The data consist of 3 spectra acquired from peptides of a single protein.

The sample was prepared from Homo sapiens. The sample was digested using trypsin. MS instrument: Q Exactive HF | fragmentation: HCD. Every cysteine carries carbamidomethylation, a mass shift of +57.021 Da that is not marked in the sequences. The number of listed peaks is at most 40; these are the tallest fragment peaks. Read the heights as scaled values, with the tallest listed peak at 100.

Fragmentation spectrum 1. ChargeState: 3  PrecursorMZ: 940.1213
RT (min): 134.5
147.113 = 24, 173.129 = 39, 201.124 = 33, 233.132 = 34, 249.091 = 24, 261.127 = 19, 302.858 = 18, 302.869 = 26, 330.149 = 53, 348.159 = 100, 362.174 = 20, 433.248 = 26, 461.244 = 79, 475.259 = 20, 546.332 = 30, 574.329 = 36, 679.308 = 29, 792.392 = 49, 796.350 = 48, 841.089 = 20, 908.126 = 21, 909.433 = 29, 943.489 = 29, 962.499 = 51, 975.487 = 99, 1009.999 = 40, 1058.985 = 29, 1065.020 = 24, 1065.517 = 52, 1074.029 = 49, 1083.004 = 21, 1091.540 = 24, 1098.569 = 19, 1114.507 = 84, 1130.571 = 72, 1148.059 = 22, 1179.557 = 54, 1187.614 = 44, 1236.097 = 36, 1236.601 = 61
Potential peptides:
1) VTM(+15.99)ILQS(+79.97)PSFREELEGLIQEQM(+15.99)K, probability 0.98
Peaks accounted for: 147.113 -> y_1, 173.129 -> a_2, 201.124 -> b_2, 233.132 -> internal-M(+15.99)I-CO, 249.091 -> internal-TM(+15.99), 261.127 -> internal-M(+15.99)I, 330.149 -> b_3-H2O, 348.159 -> b_3, 362.174 -> internal-TM(+15.99)I, 433.248 -> a_4, 461.244 -> b_4, 475.259 -> internal-TM(+15.99)IL, 546.332 -> a_5, 574.329 -> b_5, 679.308 -> y_5, 792.392 -> y_6, 943.489 -> y_16-CH4SO^2, 962.499 -> y_8, 975.487 -> y_16^2, 1009.999 -> y_17-H3PO4^2, 1058.985 -> y_17^2, 1074.029 -> y_18-H3PO4^2, 1091.540 -> y_9, 1114.507 -> y_18-NH3^2, 1130.571 -> y_19-H3PO4^2, 1179.557 -> y_19^2, 1236.097 -> y_20^2, 1236.601 -> y_20^2 iso1

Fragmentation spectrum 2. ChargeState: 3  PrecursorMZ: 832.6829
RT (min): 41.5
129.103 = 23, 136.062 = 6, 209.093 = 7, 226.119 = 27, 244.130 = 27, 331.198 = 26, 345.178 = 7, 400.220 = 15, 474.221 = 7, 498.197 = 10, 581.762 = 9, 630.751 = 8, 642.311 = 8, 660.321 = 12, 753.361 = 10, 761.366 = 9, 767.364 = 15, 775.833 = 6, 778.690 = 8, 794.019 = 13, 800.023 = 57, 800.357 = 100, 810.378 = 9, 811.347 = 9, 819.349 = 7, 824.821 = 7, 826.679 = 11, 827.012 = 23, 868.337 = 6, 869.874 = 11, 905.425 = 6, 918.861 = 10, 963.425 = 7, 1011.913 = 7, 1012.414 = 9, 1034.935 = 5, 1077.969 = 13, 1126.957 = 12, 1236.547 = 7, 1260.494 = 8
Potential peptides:
1) DKTESVTSGPM(+15.99)SPEGS(+79.97)PSKS(+79.97)PSK, probability 0.95
Peaks accounted for: 129.103 -> y_1-H2O, 226.119 -> b_2-H2O, 244.130 -> b_2, 331.198 -> y_3, 345.178 -> b_3, 400.220 -> y_4-H3PO4, 474.221 -> b_4, 498.197 -> y_4, 581.762 -> y_11-H3PO4^2, 630.751 -> y_11^2, 642.311 -> b_6-H2O, 660.321 -> b_6, 761.366 -> b_7, 775.833 -> y_15-H3PO4^2, 800.023 -> precursor-H3PO4^3, 800.357 -> precursor-H3PO4^3 iso1, 810.378 -> y_7, 811.347 -> precursor-CH4SO^3, 819.349 -> y_16-H3PO4^2, 824.821 -> y_15^2, 826.679 -> precursor-H2O^3, 827.012 -> precursor-NH3^3, 868.337 -> y_16^2, 869.874 -> y_17-H3PO4^2, 905.425 -> b_9, 918.861 -> y_17^2, 1011.913 -> y_19^2, 1012.414 -> y_19^2 iso1, 1077.969 -> y_21-H3PO4^2, 1126.957 -> y_21^2, 1236.547 -> b_12, 1260.494 -> y_11

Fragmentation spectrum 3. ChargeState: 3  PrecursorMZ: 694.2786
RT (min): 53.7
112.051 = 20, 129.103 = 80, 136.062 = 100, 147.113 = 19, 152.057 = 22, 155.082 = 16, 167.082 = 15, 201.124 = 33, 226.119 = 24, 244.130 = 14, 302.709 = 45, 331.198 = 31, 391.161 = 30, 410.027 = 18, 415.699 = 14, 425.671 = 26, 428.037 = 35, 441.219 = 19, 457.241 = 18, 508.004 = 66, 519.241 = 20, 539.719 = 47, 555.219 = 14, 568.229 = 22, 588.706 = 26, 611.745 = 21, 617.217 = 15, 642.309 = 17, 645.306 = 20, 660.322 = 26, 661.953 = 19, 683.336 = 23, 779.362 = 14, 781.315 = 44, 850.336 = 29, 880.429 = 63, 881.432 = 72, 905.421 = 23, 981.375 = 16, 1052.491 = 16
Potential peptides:
1) DKTESVTSGPMS(+79.97)PEGS(+79.97)PSK, probability 0.98
Peaks accounted for: 129.103 -> y_1-H2O, 147.113 -> y_1, 155.082 -> internal-GP, 201.124 -> internal-VT, 226.119 -> b_2-H2O, 244.130 -> b_2, 331.198 -> y_3, 391.161 -> y_7^2, 415.699 -> b_8-H2O^2, 425.671 -> y_8-H3PO4^2, 457.241 -> y_5-H3PO4, 539.719 -> y_10-H3PO4^2, 555.219 -> y_5, 568.229 -> y_11-H3PO4^2, 588.706 -> y_10^2, 611.745 -> y_12-H3PO4^2, 617.217 -> y_11^2, 642.309 -> b_6-H2O, 660.322 -> b_6, 683.336 -> y_7-H3PO4, 781.315 -> y_7, 850.336 -> y_8-H3PO4, 905.421 -> b_9, 981.375 -> y_9-H3PO4

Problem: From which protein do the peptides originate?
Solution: Beta-adducin (ADD2, P35612).

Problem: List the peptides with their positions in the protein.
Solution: VTMILQSPSFREELEGLIQEQMK (54-76), DKTESVTSGPMSPEGSPSK (682-700), DKTESVTSGPMSPEGSPSKSPSK (682-704).

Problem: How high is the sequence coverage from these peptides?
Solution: 46 of the 726 residues, or 6%.